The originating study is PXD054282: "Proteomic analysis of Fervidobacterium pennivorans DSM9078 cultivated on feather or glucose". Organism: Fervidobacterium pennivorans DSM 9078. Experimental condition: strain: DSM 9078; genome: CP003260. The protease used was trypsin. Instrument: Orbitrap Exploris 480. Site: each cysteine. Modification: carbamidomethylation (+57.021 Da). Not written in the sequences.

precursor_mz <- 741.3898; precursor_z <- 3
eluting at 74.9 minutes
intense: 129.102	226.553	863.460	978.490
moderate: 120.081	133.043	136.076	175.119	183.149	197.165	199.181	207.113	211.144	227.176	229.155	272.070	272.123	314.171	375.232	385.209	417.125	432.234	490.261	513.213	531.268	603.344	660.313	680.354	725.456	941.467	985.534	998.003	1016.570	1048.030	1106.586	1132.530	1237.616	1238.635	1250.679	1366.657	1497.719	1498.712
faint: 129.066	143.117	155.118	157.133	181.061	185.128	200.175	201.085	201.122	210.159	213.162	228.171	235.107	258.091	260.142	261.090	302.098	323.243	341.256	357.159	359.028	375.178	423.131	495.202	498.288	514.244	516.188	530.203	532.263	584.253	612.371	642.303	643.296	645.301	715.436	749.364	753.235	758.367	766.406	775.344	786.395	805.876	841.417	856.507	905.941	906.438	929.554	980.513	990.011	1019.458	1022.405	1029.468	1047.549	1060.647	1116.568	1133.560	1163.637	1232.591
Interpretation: KVLAEALMEMKDPYIDTVR 0.99
PTMs: none
Chemical formula: C98H164N24O30S2
Calculated monoisotopic mass: 2221.1487 Da
Precursor mass error: -0.5 ppm
Explained intensity: 44%
Bonds covered: 17 of 18
Neutral mass: 2221.148 Da
Order taken from the database: T17-V18
Annotation: immonium Y 136.076; y1 175.119; a2 200.175; b2-H2O 210.159; b2-NH3 211.144; b2 228.171; AEA internal 272.123; LAE internal 314.171; b3-H2O 323.243; b3 341.256; y3 375.232; LAEA internal 385.209; y7++ 432.234; y4 490.261; y5 603.344; b6 612.371; b12++ 680.354; b7 725.456; y12++ 749.364; y6 766.406; y14++ 841.417; b8 856.507; y7 863.460; y15++ 905.941; y15++ iso1 906.438; y16++ 941.467; y8 978.490; b9 985.534; y17++ 998.003; y18++ 1047.549; y9 1106.586; b10 1116.568; y10 1237.616; y11 1366.657; y12 1497.719; y12 iso1 1498.712